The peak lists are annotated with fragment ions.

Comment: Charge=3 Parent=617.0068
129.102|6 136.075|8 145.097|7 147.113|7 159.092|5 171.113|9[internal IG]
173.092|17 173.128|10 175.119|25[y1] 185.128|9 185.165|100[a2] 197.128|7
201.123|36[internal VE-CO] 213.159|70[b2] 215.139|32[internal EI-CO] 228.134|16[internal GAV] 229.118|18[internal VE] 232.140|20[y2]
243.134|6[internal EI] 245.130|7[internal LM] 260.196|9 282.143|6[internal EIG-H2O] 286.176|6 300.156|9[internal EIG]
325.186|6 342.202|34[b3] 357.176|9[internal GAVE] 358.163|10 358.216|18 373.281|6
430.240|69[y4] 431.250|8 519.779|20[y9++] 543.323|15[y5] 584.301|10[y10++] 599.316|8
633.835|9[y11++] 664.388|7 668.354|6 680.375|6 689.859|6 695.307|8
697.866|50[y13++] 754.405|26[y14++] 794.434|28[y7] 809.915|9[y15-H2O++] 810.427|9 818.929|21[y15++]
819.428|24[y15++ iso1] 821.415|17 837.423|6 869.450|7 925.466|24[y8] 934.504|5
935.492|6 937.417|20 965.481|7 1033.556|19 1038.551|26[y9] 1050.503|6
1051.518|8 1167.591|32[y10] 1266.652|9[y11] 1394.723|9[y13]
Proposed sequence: IVEIGAVELMNHLPTGR, 0.99
Modifications: none | Monoisotopic mass: 1847.9928 Da | Precursor error: +3.1 ppm | Share of listed intensity explained: 73% | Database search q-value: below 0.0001 | Source protein: DNA polymerase III subunit epsilon (dnaQ, A1B5V5) | Residues: 21-37 | Species: Paracoccus denitrificans | Residues the ladder does not order: I1-V2, G5-A6, N11-H12, P14-T15

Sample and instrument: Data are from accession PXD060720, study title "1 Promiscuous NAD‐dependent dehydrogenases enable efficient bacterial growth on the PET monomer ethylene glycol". The sample derives from Paracoccus denitrificans SD1. Cell pellets lysed in detergent with heat and sonication, reduced (TCEP), alkylated (iodoacetamide), SP3 cleanup and tryptic digest, C18 desalting; nanoLC C18 reversed-phase, Orbitrap, data-independent acquisition. Proteins were cut into peptides with trypsin. Note that the data were acquired on Orbitrap Exploris 480 with HCD fragmentation.